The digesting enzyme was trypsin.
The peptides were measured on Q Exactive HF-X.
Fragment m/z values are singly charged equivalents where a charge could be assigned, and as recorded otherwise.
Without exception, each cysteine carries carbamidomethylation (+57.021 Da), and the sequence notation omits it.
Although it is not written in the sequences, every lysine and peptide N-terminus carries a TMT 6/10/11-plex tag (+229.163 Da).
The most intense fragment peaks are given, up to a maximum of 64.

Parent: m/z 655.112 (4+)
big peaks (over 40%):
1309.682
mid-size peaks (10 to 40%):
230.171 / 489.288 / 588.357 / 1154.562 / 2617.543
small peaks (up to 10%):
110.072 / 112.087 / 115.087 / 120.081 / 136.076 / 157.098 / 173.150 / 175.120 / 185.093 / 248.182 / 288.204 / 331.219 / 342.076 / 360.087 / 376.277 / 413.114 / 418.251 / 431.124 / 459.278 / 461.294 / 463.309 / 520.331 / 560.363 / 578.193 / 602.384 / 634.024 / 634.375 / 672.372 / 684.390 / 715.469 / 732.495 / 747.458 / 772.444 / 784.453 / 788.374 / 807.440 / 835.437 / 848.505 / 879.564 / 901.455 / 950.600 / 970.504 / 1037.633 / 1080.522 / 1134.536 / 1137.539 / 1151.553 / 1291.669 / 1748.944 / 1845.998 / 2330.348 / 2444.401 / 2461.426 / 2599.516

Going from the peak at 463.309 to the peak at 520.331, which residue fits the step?
The interval measures 57.022 and matches glycine (G), residue mass 57.021.

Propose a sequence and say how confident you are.
TSAVPSPCGKYYTLNGSK (prob. 0.99)

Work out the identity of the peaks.
* 136.076 = Imm-Y
* 230.171 = whole tag
* 331.219 = b1+
* 376.277 = y1+
* 418.251 = b2+
* 461.294 = a3+
* 463.309 = y2+
* 489.288 = b3+
* 520.331 = y3+
* 560.363 = a4+
* 588.357 = b4+
* 634.375 = y4+
* 672.372 = PCGK internal
* 684.390 = KYY internal
* 747.458 = y5+
* 772.444 = b6+
* 835.437 = PCGKY internal
* 848.505 = y6+
* 1748.944 = y11+
* 1845.998 = y12+

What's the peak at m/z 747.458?
At m/z 747.458: y5+, corresponding to the last 5 residues (LNGSK), charge 1+.

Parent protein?
Very long-chain specific acyl-CoA dehydrogenase, mitochondrial (ACADVL, P49748), residues 230 to 247.

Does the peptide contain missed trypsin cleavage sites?
1, on the C-terminal side of K10.